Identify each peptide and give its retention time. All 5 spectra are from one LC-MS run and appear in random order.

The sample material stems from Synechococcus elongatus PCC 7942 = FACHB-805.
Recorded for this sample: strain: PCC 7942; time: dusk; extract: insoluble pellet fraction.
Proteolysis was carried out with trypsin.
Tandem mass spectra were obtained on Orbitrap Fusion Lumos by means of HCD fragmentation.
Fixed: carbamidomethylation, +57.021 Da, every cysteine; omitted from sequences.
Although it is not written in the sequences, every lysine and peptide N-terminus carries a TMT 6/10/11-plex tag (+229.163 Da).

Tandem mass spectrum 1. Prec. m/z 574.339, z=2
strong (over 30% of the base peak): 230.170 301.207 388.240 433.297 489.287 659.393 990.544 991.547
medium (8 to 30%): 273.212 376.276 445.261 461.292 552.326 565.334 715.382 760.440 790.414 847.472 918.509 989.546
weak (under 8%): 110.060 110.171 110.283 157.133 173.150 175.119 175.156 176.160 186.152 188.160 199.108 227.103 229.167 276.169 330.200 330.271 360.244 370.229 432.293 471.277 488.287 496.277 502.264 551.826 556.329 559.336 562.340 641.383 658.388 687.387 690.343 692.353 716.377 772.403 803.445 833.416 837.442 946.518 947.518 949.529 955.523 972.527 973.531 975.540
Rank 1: ASTPEGK
Estimated confidence: very strong
Other contenders: none in contention
Peak assignments:
mz,ion
199.108,int TP
227.103,int PE
230.170,whole tag
273.212,a1
301.207,b1
330.200,y4 2+
360.244,a2
370.229,b2-H2O
376.276,y1
388.240,b2
433.297,y2
461.292,a3
471.277,b3-H2O
489.287,b3
562.340,y3
565.334,precursor-H2O 2+
641.383,y4-H2O
659.393,y4
687.387,a5
715.382,b5
716.377,b5 13C
760.440,y5
772.403,b6
847.472,y6
Recorded at 53.1 min

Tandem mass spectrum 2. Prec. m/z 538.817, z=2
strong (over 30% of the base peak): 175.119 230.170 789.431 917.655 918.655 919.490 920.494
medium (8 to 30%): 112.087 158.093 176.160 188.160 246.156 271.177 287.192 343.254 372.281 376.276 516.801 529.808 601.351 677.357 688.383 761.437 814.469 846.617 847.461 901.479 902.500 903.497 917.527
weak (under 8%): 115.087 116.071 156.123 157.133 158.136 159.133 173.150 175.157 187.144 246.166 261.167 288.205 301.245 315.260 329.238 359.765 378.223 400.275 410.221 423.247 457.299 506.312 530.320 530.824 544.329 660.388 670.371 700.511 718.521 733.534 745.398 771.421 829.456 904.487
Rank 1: GIGSGSTIR
Estimated confidence: very strong
Other contenders: none in contention
Peak assignments:
mz,ion
112.087,imm(R-NH3)
158.093,y1-NH3
175.119,y1
230.170,whole tag
271.177,y2-NH3
287.192,b1
288.205,y2
372.281,a2
400.275,b2
457.299,b3
529.808,precursor-H2O 2+
544.329,b4
601.351,b5
660.388,a6
670.371,b6-H2O
677.357,y7
688.383,b6
761.437,a7
771.421,b7-H2O
789.431,b7
Recorded at 56.1 min

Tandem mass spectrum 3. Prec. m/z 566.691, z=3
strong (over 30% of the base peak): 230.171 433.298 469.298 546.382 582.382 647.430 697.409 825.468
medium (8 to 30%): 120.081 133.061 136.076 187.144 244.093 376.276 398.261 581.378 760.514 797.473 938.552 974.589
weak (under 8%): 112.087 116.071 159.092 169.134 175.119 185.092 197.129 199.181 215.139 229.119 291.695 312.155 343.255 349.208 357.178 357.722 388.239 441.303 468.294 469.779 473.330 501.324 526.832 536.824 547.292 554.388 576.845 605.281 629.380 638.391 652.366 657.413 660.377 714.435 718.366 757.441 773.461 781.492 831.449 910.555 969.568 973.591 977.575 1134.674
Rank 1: PAAIDQLITLGK
Estimated confidence: very strong
Other contenders: none in contention
Peak assignments:
mz,ion
187.144,int IT-CO
197.129,int IT-H2O
215.139,int IT
229.119,int ID
230.171,whole tag
244.093,int DQ
357.178,int IDQ
376.276,y1
398.261,b2
433.298,y2
441.303,a3
469.298,b3
546.382,y3
554.388,a4
582.382,b4
647.430,y4
697.409,b5
760.514,y5
797.473,a6
825.468,b6
910.555,a7
938.552,b7
1134.674,b9-H2O
Recorded at 87.6 min

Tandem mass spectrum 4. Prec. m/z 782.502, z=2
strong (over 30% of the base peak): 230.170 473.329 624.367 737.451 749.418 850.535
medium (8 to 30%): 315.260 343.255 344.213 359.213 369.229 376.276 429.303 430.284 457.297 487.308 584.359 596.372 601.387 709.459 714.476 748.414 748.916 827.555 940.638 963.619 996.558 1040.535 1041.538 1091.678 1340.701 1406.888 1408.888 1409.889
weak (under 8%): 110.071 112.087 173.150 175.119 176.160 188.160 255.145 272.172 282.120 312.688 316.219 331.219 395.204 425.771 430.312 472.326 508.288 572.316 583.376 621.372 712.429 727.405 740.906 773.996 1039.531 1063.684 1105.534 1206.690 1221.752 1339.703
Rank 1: ISGHILLQPK
Estimated confidence: very strong
Other contenders: none in contention
Peak assignments:
mz,ion
110.071,imm(H)
230.170,whole tag
282.120,int SGH
315.260,a1
343.255,b1
369.229,b5 2+
376.276,y1
395.204,int SGHI
425.771,b6 2+
430.284,b2
473.329,y2
487.308,b3
583.376,y3-H2O
584.359,y3-NH3
596.372,a4
601.387,y3
624.367,b4
709.459,a5
714.476,y4
737.451,b5
773.996,precursor-NH3 2+
827.555,y5
850.535,b6
940.638,y6
963.619,b7
1063.684,a8
1091.678,b8
1221.752,y9
Recorded at 67.5 min

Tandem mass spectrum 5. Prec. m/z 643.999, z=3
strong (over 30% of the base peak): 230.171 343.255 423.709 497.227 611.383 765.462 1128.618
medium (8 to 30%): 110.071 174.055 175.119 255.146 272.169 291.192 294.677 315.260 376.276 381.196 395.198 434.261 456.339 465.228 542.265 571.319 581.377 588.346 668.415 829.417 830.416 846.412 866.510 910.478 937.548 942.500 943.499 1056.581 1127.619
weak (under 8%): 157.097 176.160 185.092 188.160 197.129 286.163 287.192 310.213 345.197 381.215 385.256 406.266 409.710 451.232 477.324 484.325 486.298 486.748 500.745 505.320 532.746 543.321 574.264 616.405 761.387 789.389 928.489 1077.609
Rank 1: GFHW[+31.9898]GM[+15.9949]ATPSPVLPR
Estimated confidence: strong
Other contenders: none in contention
Peak assignments:
mz,ion
110.071,imm(H)
157.097,int PS-CO
175.119,y1
185.092,int PS
197.129,int PV
230.171,whole tag
255.146,y2-NH3
272.169,y2
286.163,b3 2+
287.192,b1
291.192,y5 2+
310.213,int PVL
381.215,int PSPV
385.256,y3
395.198,b4 2+
406.266,a2
423.709,b5 2+
434.261,b2
484.325,y4
497.227,b6 2+
532.746,b7 2+
543.321,a3
571.319,b3
574.264,b8-H2O 2+
581.377,y5
668.415,y6
761.387,a4
765.462,y7
789.389,b4
846.412,b5
866.510,y8
937.548,y9
1077.609,y11-CH4SO
Recorded at 67.8 min